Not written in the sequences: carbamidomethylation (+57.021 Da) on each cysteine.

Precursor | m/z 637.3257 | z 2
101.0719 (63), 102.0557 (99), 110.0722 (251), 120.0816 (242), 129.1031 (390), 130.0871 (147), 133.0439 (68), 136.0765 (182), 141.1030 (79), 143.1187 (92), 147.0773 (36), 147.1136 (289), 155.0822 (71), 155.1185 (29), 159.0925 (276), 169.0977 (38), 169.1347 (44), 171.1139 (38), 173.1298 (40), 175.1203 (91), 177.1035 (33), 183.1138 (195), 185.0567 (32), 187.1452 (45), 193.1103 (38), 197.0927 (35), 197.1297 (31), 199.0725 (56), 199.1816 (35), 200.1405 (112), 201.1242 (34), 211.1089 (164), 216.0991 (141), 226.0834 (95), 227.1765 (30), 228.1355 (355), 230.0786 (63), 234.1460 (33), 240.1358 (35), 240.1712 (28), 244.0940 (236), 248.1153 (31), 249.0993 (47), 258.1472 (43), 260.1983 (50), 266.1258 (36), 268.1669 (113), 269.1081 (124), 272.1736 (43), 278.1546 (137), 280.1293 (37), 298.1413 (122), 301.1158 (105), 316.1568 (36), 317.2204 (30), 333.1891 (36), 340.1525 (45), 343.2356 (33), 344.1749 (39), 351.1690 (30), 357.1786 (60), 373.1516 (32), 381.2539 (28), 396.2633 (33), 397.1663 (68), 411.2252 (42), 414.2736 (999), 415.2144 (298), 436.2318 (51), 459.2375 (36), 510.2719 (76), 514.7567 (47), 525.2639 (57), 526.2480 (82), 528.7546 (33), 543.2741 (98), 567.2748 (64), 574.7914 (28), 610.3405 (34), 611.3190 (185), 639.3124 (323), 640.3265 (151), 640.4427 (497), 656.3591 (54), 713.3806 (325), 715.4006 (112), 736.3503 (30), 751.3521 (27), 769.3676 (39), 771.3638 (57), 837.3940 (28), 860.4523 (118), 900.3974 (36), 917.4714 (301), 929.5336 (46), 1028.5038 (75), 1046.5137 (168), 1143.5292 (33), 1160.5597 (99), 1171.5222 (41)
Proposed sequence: INEGFGLQHMK, probability 99%
Modifications: none; Elemental formula: C56H88N16O16S; Calculated monoisotopic mass: 1272.6285 Da; Matched intensity: 42%; Cleavages seen: 10 of 10; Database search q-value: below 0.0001; Taxon: Candida albicans
Explained peaks: 101.0719 is Imm-Q | 102.0557 is Imm-E | 110.0722 is Imm-H | 120.0816 is Imm-F | 129.1031 is y1-H2O | 130.0871 is y1-NH3 | 147.1136 is y1 | 200.1405 is a2 | 211.1089 is b2-NH3 | 228.1355 is b2 | 278.1546 is y2 | 301.1158 is int. NEG | 340.1525 is b3-NH3 | 357.1786 is b3 | 397.1663 is int. QHM | 415.2144 is y3 | 436.2318 is int. GLQH | 459.2375 is y8²⁺ | 514.7567 is y9-H2O²⁺ | 525.2639 is y4-H2O | 526.2480 is y4-NH3 | 543.2741 is y4 | 656.3591 is y5 | 713.3806 is y6 | 860.4523 is y7 | 917.4714 is y8 | 1028.5038 is y9-H2O | 1046.5137 is y9 | 1143.5292 is y10-NH3 | 1160.5597 is y10

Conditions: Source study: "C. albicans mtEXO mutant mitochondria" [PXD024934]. The sample material stems from Candida albicans. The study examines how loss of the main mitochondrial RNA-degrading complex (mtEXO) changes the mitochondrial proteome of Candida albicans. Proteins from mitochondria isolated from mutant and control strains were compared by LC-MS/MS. Experimental condition: material: isolated mitochondria; extract: FASP trypsin digest. The proteins were cleaved with trypsin. These are HCD spectra acquired on LTQ Orbitrap Elite.